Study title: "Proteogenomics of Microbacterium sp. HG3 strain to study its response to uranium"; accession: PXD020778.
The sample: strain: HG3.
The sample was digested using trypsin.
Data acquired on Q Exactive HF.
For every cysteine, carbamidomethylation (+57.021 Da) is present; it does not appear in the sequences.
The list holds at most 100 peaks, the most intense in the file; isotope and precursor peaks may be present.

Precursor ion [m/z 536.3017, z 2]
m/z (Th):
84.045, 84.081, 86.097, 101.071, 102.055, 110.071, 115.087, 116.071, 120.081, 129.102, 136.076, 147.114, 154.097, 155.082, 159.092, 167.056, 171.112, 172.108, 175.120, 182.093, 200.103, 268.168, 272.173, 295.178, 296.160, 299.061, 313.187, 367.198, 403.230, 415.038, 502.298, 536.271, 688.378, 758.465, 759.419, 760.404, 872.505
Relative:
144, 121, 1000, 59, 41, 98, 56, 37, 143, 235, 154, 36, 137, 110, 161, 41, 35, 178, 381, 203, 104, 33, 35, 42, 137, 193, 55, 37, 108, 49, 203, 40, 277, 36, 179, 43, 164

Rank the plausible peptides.
* QALAWVIDR, almost certain, 99%

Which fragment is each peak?
84.045,immonium Q-NH3
86.097,immonium L/I
101.071,a(1)
159.092,immonium W
172.108,a(2)
175.120,y(1)
182.093,b(2)-H2O
200.103,b(2)
295.178,b(3)-H2O
296.160,b(3)-NH3
313.187,b(3)
367.198,b(4)-NH3
403.230,y(3)
502.298,y(4)
688.378,y(5)
759.419,y(6)
872.505,y(7)

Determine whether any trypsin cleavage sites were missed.
No missed cleavages.

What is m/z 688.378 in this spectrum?
Ion: y(5). m/z: 688.378. Corresponds to the last 5 residues (WVIDR), charge 1+.

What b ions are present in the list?
b2 and b3.